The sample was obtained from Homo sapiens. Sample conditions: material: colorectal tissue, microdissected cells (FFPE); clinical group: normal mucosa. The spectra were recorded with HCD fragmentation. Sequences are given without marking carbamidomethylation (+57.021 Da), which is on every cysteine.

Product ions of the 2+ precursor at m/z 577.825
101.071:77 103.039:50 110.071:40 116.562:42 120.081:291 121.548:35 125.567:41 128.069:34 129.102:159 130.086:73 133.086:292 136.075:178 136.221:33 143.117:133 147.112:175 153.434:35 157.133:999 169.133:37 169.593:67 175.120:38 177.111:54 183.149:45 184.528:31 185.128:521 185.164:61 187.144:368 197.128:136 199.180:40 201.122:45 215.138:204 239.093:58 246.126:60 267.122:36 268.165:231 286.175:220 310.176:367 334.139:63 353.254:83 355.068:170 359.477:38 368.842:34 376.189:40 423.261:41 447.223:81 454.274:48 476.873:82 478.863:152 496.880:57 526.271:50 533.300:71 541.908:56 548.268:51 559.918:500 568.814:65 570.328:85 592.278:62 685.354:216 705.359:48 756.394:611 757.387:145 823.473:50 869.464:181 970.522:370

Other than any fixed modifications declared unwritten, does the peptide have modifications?
No, there is none to report.

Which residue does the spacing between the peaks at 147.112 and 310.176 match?
Taking the difference yields 163.064, in agreement with tyrosine (Y), residue mass 163.063.

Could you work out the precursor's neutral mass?
1153.635 Da, from (m/z − 1.00728) × 2.

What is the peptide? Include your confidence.
ALTLADFIYK (99%)

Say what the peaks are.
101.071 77 unassigned
103.039 50 unassigned
110.071 40 unassigned
116.562 42 unassigned
120.081 291 F immonium
121.548 35 unassigned
125.567 41 unassigned
128.069 34 unassigned
129.102 159 y1-H2O
130.086 73 y1-NH3
133.086 292 unassigned
136.075 178 Y immonium
136.221 33 unassigned
143.117 133 unassigned
147.112 175 y1
153.434 35 unassigned
157.133 999 a2
169.133 37 unassigned
169.593 67 unassigned
175.120 38 unassigned
177.111 54 unassigned
183.149 45 unassigned
184.528 31 unassigned
185.128 521 b2
185.164 61 unassigned
187.144 368 int. LT-CO
197.128 136 int. LT-H2O
199.180 40 unassigned
201.122 45 unassigned
215.138 204 int. LT
239.093 58 unassigned
246.126 60 unassigned
267.122 36 unassigned
268.165 231 b3-H2O
286.175 220 b3
310.176 367 y2
334.139 63 int. ADF
353.254 83 unassigned
355.068 170 unassigned
359.477 38 unassigned
368.842 34 unassigned
376.189 40 int. DFI
423.261 41 y3
447.223 81 int. LADF
454.274 48 unassigned
476.873 82 unassigned
478.863 152 unassigned
496.880 57 unassigned
526.271 50 unassigned
533.300 71 y9-H2O^2+
541.908 56 unassigned
548.268 51 unassigned
559.918 500 unassigned
568.814 65 unassigned
570.328 85 y4
592.278 62 unassigned
685.354 216 y5
705.359 48 unassigned
756.394 611 y6
757.387 145 unassigned
823.473 50 unassigned
869.464 181 unassigned
970.522 370 y8

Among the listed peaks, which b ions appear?
b2 and b3.